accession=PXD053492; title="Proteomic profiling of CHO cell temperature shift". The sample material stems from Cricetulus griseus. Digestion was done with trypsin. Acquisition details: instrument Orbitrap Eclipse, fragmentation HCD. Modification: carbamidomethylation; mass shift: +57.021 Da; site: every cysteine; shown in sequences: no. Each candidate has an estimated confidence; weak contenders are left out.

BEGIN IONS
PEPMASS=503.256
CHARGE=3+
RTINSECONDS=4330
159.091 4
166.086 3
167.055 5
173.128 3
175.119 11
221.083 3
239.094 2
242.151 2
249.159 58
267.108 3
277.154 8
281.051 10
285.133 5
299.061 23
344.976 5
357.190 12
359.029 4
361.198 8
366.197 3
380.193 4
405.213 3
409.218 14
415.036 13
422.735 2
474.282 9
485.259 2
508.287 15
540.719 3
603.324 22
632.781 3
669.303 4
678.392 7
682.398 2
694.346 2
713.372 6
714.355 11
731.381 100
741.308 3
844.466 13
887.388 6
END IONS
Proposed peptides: {"EHLYESAGLVFSR": "probable, 90%"}
Calculated mass: 1506.7467 Da
Share of listed intensity explained: 14%
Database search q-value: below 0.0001
Fragment assignments: 175.119 y1, 267.108 b2, 380.193 b3, 409.218 y3, 508.287 y4, 678.392 y6, 887.388 b8